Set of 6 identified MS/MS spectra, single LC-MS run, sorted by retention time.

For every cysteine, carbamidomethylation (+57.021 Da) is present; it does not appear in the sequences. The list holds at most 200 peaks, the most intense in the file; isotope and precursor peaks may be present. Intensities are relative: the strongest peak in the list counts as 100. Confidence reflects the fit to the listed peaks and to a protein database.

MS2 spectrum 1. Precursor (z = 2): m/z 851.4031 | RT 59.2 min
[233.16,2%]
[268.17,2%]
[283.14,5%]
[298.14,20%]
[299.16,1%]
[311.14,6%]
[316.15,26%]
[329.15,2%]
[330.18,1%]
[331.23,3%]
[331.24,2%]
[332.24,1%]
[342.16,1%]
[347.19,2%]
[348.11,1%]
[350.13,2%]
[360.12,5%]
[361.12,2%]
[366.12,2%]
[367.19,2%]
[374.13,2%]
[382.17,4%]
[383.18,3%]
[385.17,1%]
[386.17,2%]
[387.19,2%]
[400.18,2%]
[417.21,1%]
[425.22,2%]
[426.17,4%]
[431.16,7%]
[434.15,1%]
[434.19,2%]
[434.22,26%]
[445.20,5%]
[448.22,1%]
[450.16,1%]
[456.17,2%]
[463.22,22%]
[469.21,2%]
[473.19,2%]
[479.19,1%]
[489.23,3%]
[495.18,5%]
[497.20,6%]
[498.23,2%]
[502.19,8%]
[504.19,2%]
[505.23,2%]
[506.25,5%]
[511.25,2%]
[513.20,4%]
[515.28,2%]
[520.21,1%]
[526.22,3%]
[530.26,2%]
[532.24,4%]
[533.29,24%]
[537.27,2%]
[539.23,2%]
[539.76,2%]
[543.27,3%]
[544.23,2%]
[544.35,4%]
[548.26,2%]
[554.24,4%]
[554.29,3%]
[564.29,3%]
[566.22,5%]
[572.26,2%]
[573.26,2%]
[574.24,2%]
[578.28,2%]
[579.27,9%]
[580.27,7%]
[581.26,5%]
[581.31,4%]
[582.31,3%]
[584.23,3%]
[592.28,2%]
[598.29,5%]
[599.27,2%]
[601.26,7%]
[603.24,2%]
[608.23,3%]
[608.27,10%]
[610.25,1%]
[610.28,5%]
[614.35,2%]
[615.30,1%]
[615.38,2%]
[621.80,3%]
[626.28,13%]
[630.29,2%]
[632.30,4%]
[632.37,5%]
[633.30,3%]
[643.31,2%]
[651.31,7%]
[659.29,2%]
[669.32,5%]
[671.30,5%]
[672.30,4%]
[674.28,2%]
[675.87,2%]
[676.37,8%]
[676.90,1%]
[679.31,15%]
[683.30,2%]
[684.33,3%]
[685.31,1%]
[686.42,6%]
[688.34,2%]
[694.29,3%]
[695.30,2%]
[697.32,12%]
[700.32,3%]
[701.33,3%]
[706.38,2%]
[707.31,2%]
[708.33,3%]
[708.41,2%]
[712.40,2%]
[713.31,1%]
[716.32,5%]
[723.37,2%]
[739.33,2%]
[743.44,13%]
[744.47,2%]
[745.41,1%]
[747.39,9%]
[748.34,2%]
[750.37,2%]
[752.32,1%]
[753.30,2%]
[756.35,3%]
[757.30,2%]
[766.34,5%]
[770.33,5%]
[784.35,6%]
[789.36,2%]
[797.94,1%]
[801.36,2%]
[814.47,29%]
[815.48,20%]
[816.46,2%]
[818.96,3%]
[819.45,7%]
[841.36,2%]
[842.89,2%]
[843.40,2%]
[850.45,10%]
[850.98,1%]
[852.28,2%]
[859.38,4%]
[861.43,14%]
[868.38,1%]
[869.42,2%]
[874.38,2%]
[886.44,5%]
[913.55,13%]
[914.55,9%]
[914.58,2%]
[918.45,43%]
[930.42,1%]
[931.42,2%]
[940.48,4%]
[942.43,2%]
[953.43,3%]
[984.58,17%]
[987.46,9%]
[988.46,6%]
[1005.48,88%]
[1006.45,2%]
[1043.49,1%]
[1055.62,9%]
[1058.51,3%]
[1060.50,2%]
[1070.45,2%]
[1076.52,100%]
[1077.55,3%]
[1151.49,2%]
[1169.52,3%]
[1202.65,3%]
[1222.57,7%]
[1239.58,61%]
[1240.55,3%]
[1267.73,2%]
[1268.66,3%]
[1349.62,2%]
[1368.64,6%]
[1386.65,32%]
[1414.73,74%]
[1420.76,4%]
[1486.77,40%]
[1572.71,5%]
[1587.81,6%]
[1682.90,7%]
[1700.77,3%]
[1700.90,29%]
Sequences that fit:
1. DSIFYASGNDVVSEAK: 0.99
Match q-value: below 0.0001
Observed mass: 1700.792 Da
Matched peaks:
1076.52 → y11
1005.48 → y10
1239.58 → y12
918.45 → y9
1386.65 → y13
434.22 → y4
316.15 → b3
533.29 → y5
463.22 → b4
298.14 → b3-H2O
679.31 → b6-H2O
861.43 → y8
626.28 → b5
697.32 → b6
608.27 → b5-H2O
747.39 → y7
987.46 → y10-H2O
1222.57 → y12-NH3
1368.64 → y13-H2O
311.14 → int(FY)
988.46 → y10-H2O 13C
784.35 → b7
445.20 → b4-H2O
766.34 → b7-H2O
598.29 → a5
283.14 → int(FY-CO)
669.32 → a6
382.17 → int(FYA)
1058.51 → y11-H2O
1169.52 → b11
750.37 → y14++
515.28 → y5-H2O
511.25 → int(SIFY)
469.21 → int(FYAS)
386.17 → int(GNDV)
1151.49 → b11-H2O
842.89 → prec-NH3++
347.19 → y3
387.19 → int(VSEA)
614.35 → y6-H2O
843.40 → prec-NH3++ 13C
685.31 → y13-NH3++
Likely interfering peptide: ITAPDM[Oxidation]AAVAGAANVAIK, charge 2, m/z 850.46; its peaks: y3 331.23, y5 544.35, y6 615.38, y7 686.42, y8 743.44, y9 814.47, y10 913.55, y11 984.58, y12 1055.62, y13 1202.65, y15 1414.73

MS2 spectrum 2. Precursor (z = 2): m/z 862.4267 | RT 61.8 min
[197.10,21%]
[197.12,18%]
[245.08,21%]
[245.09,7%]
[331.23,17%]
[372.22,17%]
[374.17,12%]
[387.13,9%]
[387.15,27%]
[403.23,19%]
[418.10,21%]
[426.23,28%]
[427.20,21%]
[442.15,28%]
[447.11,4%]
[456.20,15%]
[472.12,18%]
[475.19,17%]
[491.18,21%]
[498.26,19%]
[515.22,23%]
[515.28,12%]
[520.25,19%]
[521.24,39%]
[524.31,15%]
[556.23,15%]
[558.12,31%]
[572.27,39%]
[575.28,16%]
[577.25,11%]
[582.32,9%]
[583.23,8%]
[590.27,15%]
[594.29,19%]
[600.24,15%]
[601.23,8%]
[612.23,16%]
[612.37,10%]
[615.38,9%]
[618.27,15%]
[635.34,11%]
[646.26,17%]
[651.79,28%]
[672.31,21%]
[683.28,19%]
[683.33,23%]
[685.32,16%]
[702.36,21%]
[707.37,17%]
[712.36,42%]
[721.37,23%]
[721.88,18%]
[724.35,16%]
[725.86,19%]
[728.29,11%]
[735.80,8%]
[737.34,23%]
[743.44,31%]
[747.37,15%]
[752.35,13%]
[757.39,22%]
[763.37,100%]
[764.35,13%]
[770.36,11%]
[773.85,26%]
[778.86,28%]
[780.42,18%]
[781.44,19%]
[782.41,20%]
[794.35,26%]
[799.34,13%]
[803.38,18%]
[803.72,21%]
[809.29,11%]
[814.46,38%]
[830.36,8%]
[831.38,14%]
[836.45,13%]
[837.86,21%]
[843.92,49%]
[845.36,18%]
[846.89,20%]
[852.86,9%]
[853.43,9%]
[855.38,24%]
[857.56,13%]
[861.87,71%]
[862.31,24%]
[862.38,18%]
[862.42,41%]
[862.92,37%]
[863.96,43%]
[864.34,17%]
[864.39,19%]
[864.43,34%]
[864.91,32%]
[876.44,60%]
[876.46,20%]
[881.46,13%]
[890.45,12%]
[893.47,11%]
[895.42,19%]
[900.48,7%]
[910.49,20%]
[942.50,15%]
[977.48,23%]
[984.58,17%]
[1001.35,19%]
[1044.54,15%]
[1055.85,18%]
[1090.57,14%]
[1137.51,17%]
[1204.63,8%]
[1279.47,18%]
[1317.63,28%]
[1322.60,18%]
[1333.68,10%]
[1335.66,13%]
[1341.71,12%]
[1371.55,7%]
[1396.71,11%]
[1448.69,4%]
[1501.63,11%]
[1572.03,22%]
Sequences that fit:
1. YINENLTISTDDLGR: 0.90
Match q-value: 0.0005
Observed mass: 1722.839 Da
Matched peaks:
763.37 → y7
876.44 → y8
862.42 → prec++
862.92 → prec++ 13C
977.48 → y9
594.29 → y11-NH3++
520.25 → b4
575.28 → y5
724.35 → y13++
747.37 → b6
831.38 → b7-NH3
1090.57 → y10
374.17 → b3-NH3
1333.68 → y12
853.43 → prec-H2O++
1204.63 → y11

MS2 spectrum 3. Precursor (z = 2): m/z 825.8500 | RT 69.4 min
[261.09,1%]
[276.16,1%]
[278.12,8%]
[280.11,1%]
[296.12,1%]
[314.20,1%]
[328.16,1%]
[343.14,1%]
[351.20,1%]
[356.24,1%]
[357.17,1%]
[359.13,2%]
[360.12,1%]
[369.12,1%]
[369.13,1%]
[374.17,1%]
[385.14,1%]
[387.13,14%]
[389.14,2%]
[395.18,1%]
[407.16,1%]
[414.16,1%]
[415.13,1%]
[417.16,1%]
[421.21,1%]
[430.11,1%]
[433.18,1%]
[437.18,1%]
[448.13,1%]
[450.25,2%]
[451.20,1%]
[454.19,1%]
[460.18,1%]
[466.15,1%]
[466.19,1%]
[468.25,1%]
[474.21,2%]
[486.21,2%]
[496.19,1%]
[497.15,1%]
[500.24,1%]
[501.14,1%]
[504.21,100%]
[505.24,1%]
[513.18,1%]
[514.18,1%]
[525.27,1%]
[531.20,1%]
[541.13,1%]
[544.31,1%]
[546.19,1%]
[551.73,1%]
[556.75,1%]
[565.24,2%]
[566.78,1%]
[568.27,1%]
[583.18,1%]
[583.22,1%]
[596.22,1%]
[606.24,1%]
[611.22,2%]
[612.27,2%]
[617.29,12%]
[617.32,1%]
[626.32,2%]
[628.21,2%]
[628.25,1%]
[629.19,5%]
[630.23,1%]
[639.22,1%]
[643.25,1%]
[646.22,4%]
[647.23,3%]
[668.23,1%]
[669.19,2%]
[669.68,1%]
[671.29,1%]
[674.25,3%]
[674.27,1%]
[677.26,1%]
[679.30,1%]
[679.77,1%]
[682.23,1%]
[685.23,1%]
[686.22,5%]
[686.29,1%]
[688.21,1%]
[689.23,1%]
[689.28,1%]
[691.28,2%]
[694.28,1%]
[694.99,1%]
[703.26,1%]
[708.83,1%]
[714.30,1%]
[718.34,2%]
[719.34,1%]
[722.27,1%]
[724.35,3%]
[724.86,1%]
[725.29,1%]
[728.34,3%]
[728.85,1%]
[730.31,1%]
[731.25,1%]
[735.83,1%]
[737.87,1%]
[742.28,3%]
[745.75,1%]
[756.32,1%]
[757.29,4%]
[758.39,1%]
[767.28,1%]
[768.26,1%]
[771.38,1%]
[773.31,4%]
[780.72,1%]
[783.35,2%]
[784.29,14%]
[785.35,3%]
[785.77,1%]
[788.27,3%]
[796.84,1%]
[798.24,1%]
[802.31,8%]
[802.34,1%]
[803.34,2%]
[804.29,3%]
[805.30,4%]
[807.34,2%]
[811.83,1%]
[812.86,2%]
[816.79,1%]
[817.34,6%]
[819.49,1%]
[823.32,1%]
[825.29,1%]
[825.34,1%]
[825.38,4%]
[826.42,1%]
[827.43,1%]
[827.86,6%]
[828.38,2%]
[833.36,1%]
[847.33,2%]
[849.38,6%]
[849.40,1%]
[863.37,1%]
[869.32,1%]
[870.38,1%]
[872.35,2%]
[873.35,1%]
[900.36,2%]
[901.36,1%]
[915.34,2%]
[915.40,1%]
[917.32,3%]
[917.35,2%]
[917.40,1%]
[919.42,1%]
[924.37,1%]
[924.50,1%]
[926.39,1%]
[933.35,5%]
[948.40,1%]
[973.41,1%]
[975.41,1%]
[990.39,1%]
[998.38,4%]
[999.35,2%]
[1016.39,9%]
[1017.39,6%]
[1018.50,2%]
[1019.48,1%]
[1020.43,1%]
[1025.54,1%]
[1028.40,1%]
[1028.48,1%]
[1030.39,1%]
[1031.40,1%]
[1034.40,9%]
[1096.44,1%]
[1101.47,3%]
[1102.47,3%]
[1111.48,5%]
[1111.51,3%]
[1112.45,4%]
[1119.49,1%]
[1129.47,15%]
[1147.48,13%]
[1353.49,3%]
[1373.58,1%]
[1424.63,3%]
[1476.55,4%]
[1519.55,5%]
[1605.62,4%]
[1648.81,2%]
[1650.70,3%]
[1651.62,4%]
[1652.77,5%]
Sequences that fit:
1. QQCNDGVMTLPECV: 0.99
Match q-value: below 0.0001
Observed mass: 1649.685 Da
Matched peaks:
504.21 → y4
1129.47 → b10-H2O
387.13 → int(PEC)
1147.48 → b10
617.29 → y5
1016.39 → b9-H2O
1034.40 → b9
802.31 → b7
278.12 → y2
849.38 → y7
817.34 → prec-NH3++
1017.39 → b9-H2O 13C
686.22 → b6-NH3
629.19 → b5-NH3
933.35 → b8
646.22 → b5
1650.70 → prec
647.23 → b5 13C
628.21 → b5-H2O
718.34 → y6
915.34 → b8-H2O
407.16 → y3
719.34 → y6 13C
369.12 → int(PEC-H2O)
531.20 → b4
417.16 → b3
685.23 → b6-H2O
1119.49 → a10
513.18 → b4-H2O
1373.58 → b12

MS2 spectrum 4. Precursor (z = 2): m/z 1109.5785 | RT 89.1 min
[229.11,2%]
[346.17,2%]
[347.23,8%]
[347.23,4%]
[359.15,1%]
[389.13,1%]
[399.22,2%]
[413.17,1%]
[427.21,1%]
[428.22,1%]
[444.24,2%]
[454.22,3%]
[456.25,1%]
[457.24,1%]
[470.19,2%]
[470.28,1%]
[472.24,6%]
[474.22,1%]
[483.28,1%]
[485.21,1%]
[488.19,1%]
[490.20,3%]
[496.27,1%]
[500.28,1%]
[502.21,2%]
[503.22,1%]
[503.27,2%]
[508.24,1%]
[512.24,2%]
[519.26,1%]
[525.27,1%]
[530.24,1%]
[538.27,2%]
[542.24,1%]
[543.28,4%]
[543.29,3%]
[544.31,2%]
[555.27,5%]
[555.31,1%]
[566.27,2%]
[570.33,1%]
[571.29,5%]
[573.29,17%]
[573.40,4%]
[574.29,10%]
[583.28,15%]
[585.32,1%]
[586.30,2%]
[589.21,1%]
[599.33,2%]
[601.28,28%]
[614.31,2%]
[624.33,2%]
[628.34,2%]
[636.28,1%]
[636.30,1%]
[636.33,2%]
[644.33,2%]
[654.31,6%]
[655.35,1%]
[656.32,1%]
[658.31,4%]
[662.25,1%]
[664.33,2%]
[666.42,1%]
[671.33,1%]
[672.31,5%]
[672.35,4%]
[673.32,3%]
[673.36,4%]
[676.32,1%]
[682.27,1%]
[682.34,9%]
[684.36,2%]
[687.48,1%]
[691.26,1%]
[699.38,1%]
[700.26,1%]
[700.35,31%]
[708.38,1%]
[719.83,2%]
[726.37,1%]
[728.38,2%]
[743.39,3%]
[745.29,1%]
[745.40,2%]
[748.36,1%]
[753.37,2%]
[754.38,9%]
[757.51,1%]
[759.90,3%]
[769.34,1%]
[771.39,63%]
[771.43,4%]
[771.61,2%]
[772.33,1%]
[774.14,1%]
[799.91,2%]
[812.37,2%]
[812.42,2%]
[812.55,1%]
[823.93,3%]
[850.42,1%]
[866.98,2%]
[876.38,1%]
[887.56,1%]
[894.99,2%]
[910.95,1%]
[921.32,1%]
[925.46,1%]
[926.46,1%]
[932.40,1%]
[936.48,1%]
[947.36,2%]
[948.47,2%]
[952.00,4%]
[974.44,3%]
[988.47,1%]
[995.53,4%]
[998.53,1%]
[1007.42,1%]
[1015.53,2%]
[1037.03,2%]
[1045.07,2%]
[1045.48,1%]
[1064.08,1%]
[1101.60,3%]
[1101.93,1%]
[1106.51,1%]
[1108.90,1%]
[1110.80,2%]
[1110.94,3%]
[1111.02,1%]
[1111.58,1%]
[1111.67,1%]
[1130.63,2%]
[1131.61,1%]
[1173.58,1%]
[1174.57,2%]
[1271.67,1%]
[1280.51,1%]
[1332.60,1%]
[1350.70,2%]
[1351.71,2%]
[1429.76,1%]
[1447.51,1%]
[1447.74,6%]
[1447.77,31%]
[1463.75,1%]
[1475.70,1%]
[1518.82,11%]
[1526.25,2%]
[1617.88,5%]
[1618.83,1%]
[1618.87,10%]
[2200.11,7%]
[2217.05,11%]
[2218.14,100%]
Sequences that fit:
1. EVSDGIVAPGYDEEALLILSK: 0.99
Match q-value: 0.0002
Protein: Bifunctional purine biosynthesis protein ATIC (LOC122140343, A0A8C1PGW1)
Observed mass: 2217.142 Da
Matched peaks:
2218.14 → prec
771.39 → b8
700.35 → b7
1447.77 → y13
601.28 → b6
573.29 → a6
583.28 → b6-H2O
1518.82 → y14
1618.87 → y15 13C
574.29 → a6 13C
682.34 → b7-H2O
347.23 → y3
1617.88 → y15
952.00 → y18++
573.40 → y5
672.35 → a7
995.53 → y19++
759.90 → y14++
743.39 → a8
1045.07 → y20++
1351.71 → y12 13C
470.19 → b5-H2O
1130.63 → y10
1350.70 → y12
229.11 → b2
753.37 → b8-H2O
691.26 → int(PGYDEE)
1429.76 → y13-H2O
1332.60 → b13
850.42 → b9-H2O
359.15 → int(VSDG)
925.46 → b10
488.19 → b5
413.17 → b4-H2O
757.51 → y7

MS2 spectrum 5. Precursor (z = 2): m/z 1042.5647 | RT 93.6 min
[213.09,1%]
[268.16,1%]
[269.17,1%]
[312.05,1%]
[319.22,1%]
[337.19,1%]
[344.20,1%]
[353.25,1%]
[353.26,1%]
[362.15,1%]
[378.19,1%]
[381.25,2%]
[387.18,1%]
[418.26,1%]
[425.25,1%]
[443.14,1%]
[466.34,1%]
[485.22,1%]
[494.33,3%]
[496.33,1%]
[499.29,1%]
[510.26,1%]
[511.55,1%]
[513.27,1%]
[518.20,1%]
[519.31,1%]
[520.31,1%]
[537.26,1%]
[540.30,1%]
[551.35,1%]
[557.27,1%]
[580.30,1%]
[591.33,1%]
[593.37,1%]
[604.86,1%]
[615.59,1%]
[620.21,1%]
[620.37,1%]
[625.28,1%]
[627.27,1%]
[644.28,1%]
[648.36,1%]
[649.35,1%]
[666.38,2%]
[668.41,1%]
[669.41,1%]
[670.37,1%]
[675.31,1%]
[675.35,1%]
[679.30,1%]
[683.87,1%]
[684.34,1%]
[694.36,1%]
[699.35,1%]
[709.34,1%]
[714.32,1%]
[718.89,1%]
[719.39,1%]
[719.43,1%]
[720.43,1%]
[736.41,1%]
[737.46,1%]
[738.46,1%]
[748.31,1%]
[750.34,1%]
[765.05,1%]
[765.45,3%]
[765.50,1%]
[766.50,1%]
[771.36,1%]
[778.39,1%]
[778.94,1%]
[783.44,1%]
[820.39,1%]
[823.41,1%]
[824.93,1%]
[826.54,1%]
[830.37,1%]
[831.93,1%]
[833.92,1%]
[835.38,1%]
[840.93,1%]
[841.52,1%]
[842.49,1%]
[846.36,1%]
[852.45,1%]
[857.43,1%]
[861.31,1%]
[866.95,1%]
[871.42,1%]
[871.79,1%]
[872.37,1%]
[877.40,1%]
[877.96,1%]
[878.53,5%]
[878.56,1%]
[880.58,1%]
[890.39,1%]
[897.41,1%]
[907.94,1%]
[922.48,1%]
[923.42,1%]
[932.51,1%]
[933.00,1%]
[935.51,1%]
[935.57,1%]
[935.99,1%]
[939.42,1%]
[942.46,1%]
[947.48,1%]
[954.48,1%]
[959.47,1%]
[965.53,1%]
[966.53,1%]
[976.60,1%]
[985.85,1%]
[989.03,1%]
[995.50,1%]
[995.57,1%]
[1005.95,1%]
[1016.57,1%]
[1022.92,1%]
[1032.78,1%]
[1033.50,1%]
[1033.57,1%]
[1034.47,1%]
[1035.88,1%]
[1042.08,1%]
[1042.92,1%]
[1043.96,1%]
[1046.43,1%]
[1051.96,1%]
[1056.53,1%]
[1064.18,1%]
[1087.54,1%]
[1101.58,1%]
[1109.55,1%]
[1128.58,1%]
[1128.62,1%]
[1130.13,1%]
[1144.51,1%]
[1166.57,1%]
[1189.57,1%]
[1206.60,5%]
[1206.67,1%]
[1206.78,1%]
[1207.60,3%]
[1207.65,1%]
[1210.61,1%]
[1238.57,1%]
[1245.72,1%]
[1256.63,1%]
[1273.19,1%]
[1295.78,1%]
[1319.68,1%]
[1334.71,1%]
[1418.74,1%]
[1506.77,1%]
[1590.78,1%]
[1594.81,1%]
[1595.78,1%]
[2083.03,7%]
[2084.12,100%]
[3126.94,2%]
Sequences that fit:
1. PGILLGDVLPNFEAETTIGK: 0.90
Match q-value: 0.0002
Observed mass: 2083.115 Da
Matched peaks:
2084.12 → prec
878.53 → b9
1206.60 → y11
494.33 → b5
1207.60 → y11 13C
765.45 → b8
666.38 → b7
381.25 → b4
1319.68 → y12
719.39 → y7
551.35 → b6
1418.74 → y13
268.16 → b3
466.34 → a5
965.53 → y18++
519.31 → y5
648.36 → y6
852.45 → y16++
995.50 → y9
418.26 → y4
1590.78 → y15
1109.55 → y10
1189.57 → y11-NH3

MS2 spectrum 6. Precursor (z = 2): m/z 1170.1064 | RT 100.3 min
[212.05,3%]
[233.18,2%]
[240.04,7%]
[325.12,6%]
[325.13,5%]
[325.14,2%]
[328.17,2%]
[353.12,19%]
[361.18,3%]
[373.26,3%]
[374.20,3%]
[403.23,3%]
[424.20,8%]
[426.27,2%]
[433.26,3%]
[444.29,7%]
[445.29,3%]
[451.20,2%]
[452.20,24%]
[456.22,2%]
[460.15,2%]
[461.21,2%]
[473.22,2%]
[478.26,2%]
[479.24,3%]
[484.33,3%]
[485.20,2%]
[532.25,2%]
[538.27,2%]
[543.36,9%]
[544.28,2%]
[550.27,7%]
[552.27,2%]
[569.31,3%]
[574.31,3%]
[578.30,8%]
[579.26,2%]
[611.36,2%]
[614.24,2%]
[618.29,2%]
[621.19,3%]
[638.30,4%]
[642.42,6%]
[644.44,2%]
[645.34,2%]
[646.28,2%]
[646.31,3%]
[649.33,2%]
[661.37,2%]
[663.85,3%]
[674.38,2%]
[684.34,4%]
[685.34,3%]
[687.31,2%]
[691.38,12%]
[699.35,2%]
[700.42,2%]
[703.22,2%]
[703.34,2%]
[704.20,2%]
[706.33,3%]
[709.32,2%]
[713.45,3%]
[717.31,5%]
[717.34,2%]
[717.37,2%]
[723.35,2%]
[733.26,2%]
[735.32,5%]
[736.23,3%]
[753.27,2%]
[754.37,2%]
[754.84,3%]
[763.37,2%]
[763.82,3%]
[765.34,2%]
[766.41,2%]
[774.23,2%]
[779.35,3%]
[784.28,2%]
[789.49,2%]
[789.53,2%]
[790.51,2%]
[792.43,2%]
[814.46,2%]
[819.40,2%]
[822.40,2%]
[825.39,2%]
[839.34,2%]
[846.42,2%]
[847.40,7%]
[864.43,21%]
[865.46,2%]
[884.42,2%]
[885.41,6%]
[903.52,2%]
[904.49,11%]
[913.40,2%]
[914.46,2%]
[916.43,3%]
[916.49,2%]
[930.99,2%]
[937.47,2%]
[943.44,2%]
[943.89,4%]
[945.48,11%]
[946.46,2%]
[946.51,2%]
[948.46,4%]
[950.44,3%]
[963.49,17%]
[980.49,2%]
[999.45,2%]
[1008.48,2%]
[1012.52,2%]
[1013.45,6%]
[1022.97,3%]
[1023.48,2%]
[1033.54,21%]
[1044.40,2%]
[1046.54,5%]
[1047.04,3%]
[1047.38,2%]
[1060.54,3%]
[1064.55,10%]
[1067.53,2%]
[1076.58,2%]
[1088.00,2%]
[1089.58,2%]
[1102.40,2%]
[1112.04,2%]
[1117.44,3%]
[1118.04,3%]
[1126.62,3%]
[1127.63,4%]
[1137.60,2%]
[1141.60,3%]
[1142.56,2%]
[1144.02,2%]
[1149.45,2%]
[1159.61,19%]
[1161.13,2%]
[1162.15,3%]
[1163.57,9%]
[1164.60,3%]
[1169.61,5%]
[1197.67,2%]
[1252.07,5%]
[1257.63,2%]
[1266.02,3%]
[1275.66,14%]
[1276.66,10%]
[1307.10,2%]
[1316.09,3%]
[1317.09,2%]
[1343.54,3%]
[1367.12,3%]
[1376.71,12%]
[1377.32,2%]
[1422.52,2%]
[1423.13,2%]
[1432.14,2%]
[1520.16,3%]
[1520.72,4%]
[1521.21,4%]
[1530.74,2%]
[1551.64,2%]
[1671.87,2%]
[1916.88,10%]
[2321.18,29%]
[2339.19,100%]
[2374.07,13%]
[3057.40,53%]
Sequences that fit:
1. VFTMASNLVTIEENVICSALK: 0.90
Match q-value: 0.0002
Observed mass: 2338.198 Da
Matched peaks:
2339.19 → prec
864.43 → b8
1033.54 → y9
1159.61 → b11-H2O
963.49 → b9
1275.66 → y11
1376.71 → y12
691.38 → y6
945.48 → b9-H2O
904.49 → y8
1276.66 → y11 13C
1064.55 → b10
578.30 → y5
550.27 → b5
847.40 → b8-NH3
1046.54 → b10-H2O
479.24 → b4
473.22 → int(TIEE)
930.99 → y17++
1112.04 → y20-NH3++
451.20 → int(FTMA)
532.25 → b5-H2O
846.42 → b8-H2O
946.46 → b9-NH3

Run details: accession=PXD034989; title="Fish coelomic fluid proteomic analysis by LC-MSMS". Enzymatic digestion was performed using trypsin. Tandem mass spectra were obtained on timsTOF Pro.